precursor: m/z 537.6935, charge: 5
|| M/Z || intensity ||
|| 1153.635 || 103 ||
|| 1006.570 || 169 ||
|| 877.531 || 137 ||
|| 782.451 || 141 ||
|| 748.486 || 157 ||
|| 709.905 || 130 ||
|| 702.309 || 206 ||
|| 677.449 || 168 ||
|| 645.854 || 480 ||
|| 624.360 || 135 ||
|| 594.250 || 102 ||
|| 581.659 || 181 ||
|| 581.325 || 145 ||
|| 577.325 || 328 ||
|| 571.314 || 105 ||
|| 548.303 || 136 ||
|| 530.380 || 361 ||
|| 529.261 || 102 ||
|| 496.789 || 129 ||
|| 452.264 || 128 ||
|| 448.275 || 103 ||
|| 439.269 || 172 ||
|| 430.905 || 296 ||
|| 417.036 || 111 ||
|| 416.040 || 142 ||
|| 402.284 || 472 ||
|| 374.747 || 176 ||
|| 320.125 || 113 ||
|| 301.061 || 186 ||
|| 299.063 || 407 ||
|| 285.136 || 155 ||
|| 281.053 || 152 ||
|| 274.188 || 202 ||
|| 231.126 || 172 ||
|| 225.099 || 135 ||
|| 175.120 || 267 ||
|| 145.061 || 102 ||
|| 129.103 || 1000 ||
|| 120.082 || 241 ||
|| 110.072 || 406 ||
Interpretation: SGNEKGELKVSHKHFEEAFKKVR
Confidence: secure
Other possibilities: -
Modifications: none | Elemental formula: C119H190N36O35 | Mass error: +4.3 ppm | Intensity explained: 64% | Source protein: Nuclear valosin-containing protein-like (NVL, O15381) | Protein positions: 814-836 | Species: Homo sapiens | Precursor neutral mass: 2683.431 Da
Fragment annotation: y1 = 175.12 | y2 = 274.19 | y3 = 402.28 | y4 = 530.38 | y5 = 677.45 | y6 = 748.49 | y6²⁺ = 374.75 | y7 = 877.53 | y7²⁺ = 439.27 | y8 = 1006.57 | y9 = 1153.64 | y9²⁺ = 577.33 | y10²⁺ = 645.85 | y10³⁺ = 430.91 | y11²⁺ = 709.91 | y13³⁺ = 548.30 | y14³⁺ = 581.33 | b2 = 145.06 | b7 = 702.31 | int SH = 225.10 | int HF = 285.14 | int KVSH = 452.26 | immonium H = 110.07 | immonium F = 120.08 | y14³⁺ 13C = 581.66

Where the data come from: The origin of the sample is Homo sapiens. Proteolysis was carried out with trypsin. Note that fragmentation was by HCD.